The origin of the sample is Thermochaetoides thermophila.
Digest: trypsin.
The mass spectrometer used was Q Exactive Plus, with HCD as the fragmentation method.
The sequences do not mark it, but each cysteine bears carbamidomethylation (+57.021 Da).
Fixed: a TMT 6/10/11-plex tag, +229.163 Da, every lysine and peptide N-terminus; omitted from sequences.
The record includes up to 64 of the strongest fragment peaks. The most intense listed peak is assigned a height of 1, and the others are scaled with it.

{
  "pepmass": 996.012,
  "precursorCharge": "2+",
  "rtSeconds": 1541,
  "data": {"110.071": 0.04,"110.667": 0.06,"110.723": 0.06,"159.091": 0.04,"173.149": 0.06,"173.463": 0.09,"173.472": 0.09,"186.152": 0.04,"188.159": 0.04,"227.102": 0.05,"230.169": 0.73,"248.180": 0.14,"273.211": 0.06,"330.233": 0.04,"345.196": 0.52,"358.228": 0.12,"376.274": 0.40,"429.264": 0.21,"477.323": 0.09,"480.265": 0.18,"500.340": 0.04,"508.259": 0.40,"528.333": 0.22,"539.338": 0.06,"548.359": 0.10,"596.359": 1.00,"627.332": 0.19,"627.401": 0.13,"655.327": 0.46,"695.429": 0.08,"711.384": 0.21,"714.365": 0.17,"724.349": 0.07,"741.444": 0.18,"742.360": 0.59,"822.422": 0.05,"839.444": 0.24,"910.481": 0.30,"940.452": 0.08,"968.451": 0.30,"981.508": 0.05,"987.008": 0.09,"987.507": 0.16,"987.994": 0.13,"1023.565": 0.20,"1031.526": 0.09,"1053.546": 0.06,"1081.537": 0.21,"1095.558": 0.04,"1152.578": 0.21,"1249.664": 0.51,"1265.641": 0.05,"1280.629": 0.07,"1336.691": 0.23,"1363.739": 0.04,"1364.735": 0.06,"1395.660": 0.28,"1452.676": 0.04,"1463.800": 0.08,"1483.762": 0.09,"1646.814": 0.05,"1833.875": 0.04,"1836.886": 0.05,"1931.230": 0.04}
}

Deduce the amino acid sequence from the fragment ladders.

Charge 2+ and m/z 996.012 put the neutral mass of the precursor at 1990.009 Da.

The y series goes from the C-terminus, and its starting value is water plus a proton (19.018):
y1 376.274: +357.256 = K(+229.16)
y2 539.338: +163.064 = Y
y3 596.359: +57.021 = G
y4 711.384: +115.025 = D
y5 839.444: +128.060 = Q
y6 910.481: +71.037 = A
y7 1023.565: +113.084 = L/I
y9 1249.664: +226.099 = a gap consistent with E + P
y10 1336.691: +87.027 = S
y11 1483.762: +147.071 = F
y12 1646.814: +163.052 = Y
Subtract the last y ion from the whole peptide (MH+): 344.20 = D with the terminal +229.16

b series, N-terminal end first, starting from the mass of a proton (1.007):
b1 345.196: +344.189 = D with the terminal +229.16
b2 508.259: +163.063 = Y
b3 655.327: +147.068 = F
b4 742.360: +87.033 = S
b6 968.451: +226.091 = a gap consistent with E + P
b7 1081.537: +113.086 = L/I
b8 1152.578: +71.041 = A
b9 1280.629: +128.051 = Q
b10 1395.660: +115.031 = D
b11 1452.676: +57.016 = G
MH+ minus water minus the last b ion: 520.33 = a gap consistent with K(+229.16) + Y

Combined: DYFS[226.091 Da]LAQDGYK. These steps give only the mass of each gap. L = Leu or Ile.

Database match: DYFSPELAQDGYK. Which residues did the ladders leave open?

PE weighs 226.095, for the gap of 226.091.
Calculated mass 1990.009 Da; observed 1990.009 Da.

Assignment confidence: confident, 99%
Marked peaks:
ion	m/z
int(PE)	227.102
tag ion	230.169
b1	345.196
y1	376.274
a2	480.265
b2	508.259
y2	539.338
y3	596.359
a3	627.332
b3	655.327
y4	711.384
a4	714.365
b4-H2O	724.349
b4	742.360
y5-NH3	822.422
y5	839.444
y6	910.481
b6	968.451
precursor-H2O++	987.008
precursor-H2O++ iso1	987.507
y7	1023.565
a7	1053.546
b7	1081.537
b8	1152.578
y9	1249.664
b9	1280.629
y10	1336.691
b10	1395.660
b11	1452.676
y11	1483.762
y12	1646.814